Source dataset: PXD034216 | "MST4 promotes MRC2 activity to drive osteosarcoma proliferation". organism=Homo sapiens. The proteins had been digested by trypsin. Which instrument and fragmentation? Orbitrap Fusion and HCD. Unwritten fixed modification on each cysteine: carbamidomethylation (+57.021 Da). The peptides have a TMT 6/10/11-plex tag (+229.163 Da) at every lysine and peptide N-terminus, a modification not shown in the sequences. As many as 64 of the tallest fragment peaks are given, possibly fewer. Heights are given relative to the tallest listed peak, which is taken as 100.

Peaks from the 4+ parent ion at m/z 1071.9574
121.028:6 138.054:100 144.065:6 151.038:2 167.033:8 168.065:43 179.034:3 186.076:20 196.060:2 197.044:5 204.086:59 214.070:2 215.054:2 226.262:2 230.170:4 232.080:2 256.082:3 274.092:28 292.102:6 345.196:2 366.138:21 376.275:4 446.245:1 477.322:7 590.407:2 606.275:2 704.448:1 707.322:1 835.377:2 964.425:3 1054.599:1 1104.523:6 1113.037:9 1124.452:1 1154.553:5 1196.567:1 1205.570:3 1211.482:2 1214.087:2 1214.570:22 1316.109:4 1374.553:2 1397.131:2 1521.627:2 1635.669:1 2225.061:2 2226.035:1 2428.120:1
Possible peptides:
* DTCTQECSYFNITK plus an N-glycan near 2060 Da; its composition is open (90%)
Annotated peaks: 138.05 is HexNAc fragment; 144.07 is HexNAc fragment; 168.07 is HexNAc-2H2O; 186.08 is HexNAc-H2O; 204.09 is HexNAc; 230.17 is whole tag; 274.09 is NeuAc-H2O; 292.10 is NeuAc; 345.20 is b1; 366.14 is HexHexNAc; 376.28 is y1; 446.25 is b2; 477.32 is y2; 590.41 is y3; 606.28 is b3; 704.45 is y4; 707.32 is b4; 835.38 is b5; 964.43 is b6; 1113.04 is Y0^2+; 1124.45 is b7; 1211.48 is b8; 1214.57 is Y1^2+; 1316.11 is Y2^2+; 1374.55 is b9; 1397.13 is Y3^2+; 1521.63 is b10; 1635.67 is b11; 2225.06 is Y0; 2428.12 is Y1